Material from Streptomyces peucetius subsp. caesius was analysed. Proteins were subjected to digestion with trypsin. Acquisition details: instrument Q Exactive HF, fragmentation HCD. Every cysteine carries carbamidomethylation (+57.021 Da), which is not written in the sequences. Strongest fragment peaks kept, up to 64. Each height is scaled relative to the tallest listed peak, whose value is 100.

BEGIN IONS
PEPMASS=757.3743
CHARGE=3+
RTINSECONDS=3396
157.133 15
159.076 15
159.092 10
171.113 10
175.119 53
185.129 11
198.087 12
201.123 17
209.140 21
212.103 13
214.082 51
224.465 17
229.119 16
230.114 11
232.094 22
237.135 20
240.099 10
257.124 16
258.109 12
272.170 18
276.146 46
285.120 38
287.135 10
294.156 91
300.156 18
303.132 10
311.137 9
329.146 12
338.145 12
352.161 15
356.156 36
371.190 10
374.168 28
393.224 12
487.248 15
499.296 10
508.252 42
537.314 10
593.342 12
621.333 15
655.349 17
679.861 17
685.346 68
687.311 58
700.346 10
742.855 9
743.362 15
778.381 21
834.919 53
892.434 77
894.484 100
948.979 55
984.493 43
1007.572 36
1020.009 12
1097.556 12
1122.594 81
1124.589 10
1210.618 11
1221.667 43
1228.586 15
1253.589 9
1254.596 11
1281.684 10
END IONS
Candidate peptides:
1. SGSAAIDLADVAAGRLDGYYER: 0.90
Modifications: none; Formula: C97H152N28O35; Error: +1.6 ppm; Explained intensity: 51%; Observed mass: 2269.101 Da; Order taken from the database: S1-S3, V11-D17, G18-E21
Assignments: 157.133 (int. AI-CO); 159.076 (int. SA); 171.113 (int. VA); 175.119 (y1); 185.129 (int. AI); 201.123 (int. ID-CO); 212.103 (int. SAA-H2O); 214.082 (b3-H2O); 229.119 (int. ID); 230.114 (int. SAA); 232.094 (b3); 285.120 (b4-H2O); 287.135 (y2-NH3); 300.156 (int. AID); 303.132 (b4); 356.156 (b5-H2O); 371.190 (int. AAID); 374.168 (b5); 487.248 (b6); 685.346 (y12++); 687.311 (y5); 742.855 (y13++); 743.362 (y13++ M+1); 778.381 (y14++); 834.919 (y15++); 892.434 (y16++); 948.979 (y17++); 984.493 (y18++); 1020.009 (y19++); 1253.589 (y11-NH3); 1254.596 (y11-NH3 M+1)
Probable second peptide in the scan: GVHVDIPLQAYFR, charge 2, m/z 757.91; its peaks: 294.156 (b3); 393.224 (b4); 508.252 (b5); 621.333 (b6); 894.484 (y7); 1007.572 (y8); 1122.594 (y9); 1221.667 (y10)